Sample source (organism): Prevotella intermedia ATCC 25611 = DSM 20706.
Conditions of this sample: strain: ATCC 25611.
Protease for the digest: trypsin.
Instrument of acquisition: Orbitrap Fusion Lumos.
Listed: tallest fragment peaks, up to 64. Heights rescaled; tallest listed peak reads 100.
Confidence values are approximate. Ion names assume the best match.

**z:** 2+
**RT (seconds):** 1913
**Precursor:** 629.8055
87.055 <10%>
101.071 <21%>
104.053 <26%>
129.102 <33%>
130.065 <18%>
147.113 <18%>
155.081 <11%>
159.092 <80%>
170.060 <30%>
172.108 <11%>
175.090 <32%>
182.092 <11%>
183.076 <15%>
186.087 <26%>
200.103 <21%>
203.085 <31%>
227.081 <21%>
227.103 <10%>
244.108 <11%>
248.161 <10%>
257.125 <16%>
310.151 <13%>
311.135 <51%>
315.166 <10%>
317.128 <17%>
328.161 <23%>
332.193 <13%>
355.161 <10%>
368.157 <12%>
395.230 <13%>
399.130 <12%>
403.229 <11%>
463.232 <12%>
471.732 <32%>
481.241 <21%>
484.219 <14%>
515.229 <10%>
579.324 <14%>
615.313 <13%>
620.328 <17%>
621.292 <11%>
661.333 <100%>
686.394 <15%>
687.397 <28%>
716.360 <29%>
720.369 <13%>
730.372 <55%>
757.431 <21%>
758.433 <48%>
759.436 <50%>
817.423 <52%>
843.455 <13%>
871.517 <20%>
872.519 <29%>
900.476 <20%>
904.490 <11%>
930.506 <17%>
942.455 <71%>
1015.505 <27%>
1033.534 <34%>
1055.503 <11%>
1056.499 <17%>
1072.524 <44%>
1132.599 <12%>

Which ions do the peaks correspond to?
147.113 y1+; 403.229 y4+; 315.166 y6++; 730.372 y7+; 843.455 y8+; 900.476 y9+; 1015.505 y10+; 1072.524 y11+; 244.108 b2+; 129.102 y1-H2O+; 1055.503 y11-NH3+; 399.130 b4-NH3+; 621.292 p-NH3++; 257.125 int(QAG); 355.161 int(PEQ); 101.071 imm. Q; 159.092 imm. W

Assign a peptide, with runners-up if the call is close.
{"WGN[Deamidated]GITPEQAGK": 0.99}

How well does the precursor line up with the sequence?
By calculation the m/z is 629.8068, which means an error of -2.0 ppm.

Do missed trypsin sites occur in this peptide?
No site was missed.